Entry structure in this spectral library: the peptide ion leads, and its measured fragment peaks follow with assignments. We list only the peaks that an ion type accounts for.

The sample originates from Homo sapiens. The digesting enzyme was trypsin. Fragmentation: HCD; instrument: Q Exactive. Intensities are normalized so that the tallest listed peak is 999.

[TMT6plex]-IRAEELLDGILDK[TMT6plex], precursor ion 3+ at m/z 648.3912
201.123	99	int. LD-CO
229.119	54	int. LD
230.170	530	tag ion
250.181	56	b2 2+
285.700	32	b3 2+
286.140	58	int. LDG
315.260	34	a1
343.254	47	b1
350.221	145	b4 2+
376.276	999	y1
414.742	563	b5 2+
471.285	283	b6 2+
482.328	43	b2-NH3
491.303	679	y2
527.827	239	b7 2+
553.367	61	b3-NH3
576.335	54	b8-H2O 2+
585.340	871	b8 2+
604.387	765	y3
604.845	31	b9-H2O 2+
613.851	599	b9 2+
670.393	95	b10 2+
682.408	131	b4-NH3
699.435	70	b4
717.470	47	y4
774.493	392	y5
784.448	55	b12 2+
800.484	75	a5
811.452	267	b5-NH3
828.478	247	b5
889.519	209	y6
913.566	72	a6
924.535	141	b6-NH3
941.562	166	b6
1002.599	39	y7
1026.656	53	a7
1054.648	31	b7
1152.650	47	b8-NH3
1169.674	277	b8
1198.700	27	a9
1209.670	64	b9-NH3
1226.695	397	b9
1311.783	112	a10
1339.778	36	b10
Posterior probability: 0.99

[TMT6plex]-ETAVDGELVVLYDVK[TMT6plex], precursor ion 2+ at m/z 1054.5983
136.076	14	imm(Y)
185.165	29	int. LV-CO
213.160	50	int. LV
230.170	693	tag ion
286.141	11	int. AVD
300.156	43	int. GEL
302.099	47	int. DGE
312.229	14	int. LVV
331.218	162	a1
359.213	428	b1
376.276	596	y1
392.181	27	int. LYD
399.224	31	int. GELV
415.183	40	int. DGEL
432.266	72	a2
442.249	29	b2-H2O
460.261	336	b2
475.345	999	y2
491.251	27	int. VLYD
503.303	142	a3
513.288	45	b3-H2O
531.298	589	b3
573.346	11	y3-NH3
590.372	223	y3
602.371	80	a4
630.367	326	b4
727.381	14	b5-H2O
745.394	701	b5
753.435	293	y4
802.417	121	b6
866.519	261	y5
903.462	144	a7
913.447	32	b7-H2O
931.458	571	b7
965.589	176	y6
1016.551	47	a8
1026.536	31	b8-H2O
1044.542	452	b8
1046.094	34	precursor-NH3 2+
1064.658	94	y7
1115.612	40	a9
1143.610	355	b9
1177.740	64	y8
1242.678	256	b10
1355.763	75	b11
1363.803	181	y10
1478.828	47	y11
1479.833	77	y11 M+1
1577.903	13	y12
1633.850	64	b13
1749.977	12	y14
Posterior probability: 0.99

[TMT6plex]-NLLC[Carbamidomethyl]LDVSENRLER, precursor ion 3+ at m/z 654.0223
133.043	236	imm(C(cam))
158.092	131	y1-NH3
175.119	778	y1
187.107	73	int. VS
217.082	31	int. SE
230.170	907	tag ion
246.127	106	int. LC[Carbamidomethyl]-CO
274.121	110	int. LC[Carbamidomethyl]
304.161	65	y2
316.217	96	a1
335.684	95	y5-NH3 2+
344.197	234	y5 2+
344.213	475	b1
387.205	32	int. LLC[Carbamidomethyl]
389.148	189	int. C[Carbamidomethyl]LD
417.245	127	y3
429.302	235	a2
452.235	81	y7 2+
457.297	771	b2
492.764	64	y8-H2O 2+
493.257	71	y8-NH3 2+
501.770	999	y8 2+
570.381	767	b3
648.018	66	precursor-H2O 3+
648.348	135	precursor-NH3 3+
670.362	130	y5-NH3
702.414	37	a4
730.412	442	b4
752.383	83	y12 2+
772.406	80	b11 2+
799.409	130	y6-NH3
808.922	30	y13 2+
886.438	404	y7-NH3
893.471	121	b13 2+
941.490	52	b6-NH3
942.498	61	b6-NH3 M+1
958.522	605	b6
985.505	145	y8-NH3
1002.535	37	y8
1100.530	193	y9-NH3
1213.606	62	y10-NH3
1214.606	72	y10-NH3 M+1
1373.647	36	y11-NH3
Posterior probability: 0.99

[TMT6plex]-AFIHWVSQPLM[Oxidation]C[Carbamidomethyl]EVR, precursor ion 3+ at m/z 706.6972
120.081	155	imm(F)
158.092	33	y1-NH3
159.092	730	imm(W)
175.119	212	y1
183.150	65	int. PL-CO
211.144	27	int. PL
216.098	38	int. SQ
230.170	757	tag ion
258.160	63	int. WV-CO
273.212	52	a1
274.187	135	y2
286.155	28	int. WV
301.208	179	b1
324.146	43	int. HW
349.713	414	b4 2+
389.149	26	int. C[Carbamidomethyl]EV
420.281	63	a2
442.753	172	b5 2+
448.276	466	b2
492.287	60	b6 2+
526.798	46	b7-H2O 2+
533.366	138	a3
561.360	999	b3
563.261	49	y4
646.299	52	y5-CH4SO
670.427	145	a4
698.420	559	b4
759.381	53	y6-CH4SO
856.435	390	y7-CH4SO
884.499	37	b5
920.433	62	y7
984.493	53	y8-CH4SO
1071.525	330	y9-CH4SO
1135.523	54	y9
1170.593	147	y10-CH4SO
1356.671	47	y11-CH4SO
Posterior probability: 0.99

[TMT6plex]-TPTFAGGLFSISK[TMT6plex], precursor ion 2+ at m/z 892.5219
120.081	87	imm(F)
171.113	43	int. GL
181.097	70	int. PT-H2O
199.108	63	int. PT
228.135	16	int. GGL
230.171	999	tag ion
235.108	24	int. FS
303.224	457	a1
328.166	79	int. PTF-H2O
331.218	645	b1
346.177	48	int. PTF
376.276	258	y1
417.214	43	int. PTFA
445.298	18	y2-H2O
463.309	419	y2
501.324	42	a3
511.307	17	b3-H2O
529.319	109	b3
531.257	31	int. PTFAGG
576.393	135	y3
645.414	19	y4-H2O
648.393	117	a4
658.377	30	b4-H2O
663.425	272	y4
676.389	138	b4
719.430	38	a5
747.426	118	b5
804.448	57	b6
810.494	230	y5
833.472	16	a7
861.468	139	b7
883.515	35	precursor-H2O 2+
923.579	70	y6
946.559	55	a8
974.554	109	b8
980.600	85	y7
1019.612	16	y8-H2O
1037.622	235	y8
1093.631	23	a9
1108.658	163	y9
1121.623	69	b9
1180.654	25	a10
1190.646	31	b10-H2O
1208.656	78	b10
1255.729	76	y10
1303.725	25	b11-H2O
1321.739	22	b11
1356.774	33	y11
1435.815	28	y12-H2O
1453.828	258	y12
Posterior probability: 0.99

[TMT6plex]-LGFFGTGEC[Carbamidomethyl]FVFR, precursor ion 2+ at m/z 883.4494
120.081	291	imm(F)
133.043	72	imm(C(cam))
158.092	73	y1-NH3
159.076	31	int. GT
175.119	266	y1
187.071	39	int. GE
219.149	35	int. FV-CO
230.170	999	tag ion
247.143	26	int. FV
280.111	51	int. C[Carbamidomethyl]F-CO
305.161	117	y2-NH3
308.107	52	int. C[Carbamidomethyl]F
315.259	230	a1
322.188	55	y2
343.254	232	b1
347.102	42	int. GEC[Carbamidomethyl]
372.280	21	a2
400.276	233	b2
404.230	21	y3-NH3
407.174	50	int. C[Carbamidomethyl]FV
421.256	37	y3
519.349	165	a3
547.345	221	b3
568.324	38	y4
666.418	69	a4
694.412	108	b4
728.355	113	y5
751.433	71	b5
824.485	29	a6
852.481	80	b6
909.504	54	b7
914.417	53	y7
1015.466	39	y8
1038.545	133	b8
1072.487	90	y9
1170.585	46	a9
1198.577	94	b9
1219.556	82	y10
1220.561	94	y10 M+1
1317.654	38	a10
1318.655	44	a10 M+1
1345.643	41	b10
1346.651	48	b10 M+1
1366.631	46	y11
1423.647	168	y12
1424.650	240	y12 M+1
1444.703	23	b11
Posterior probability: 0.99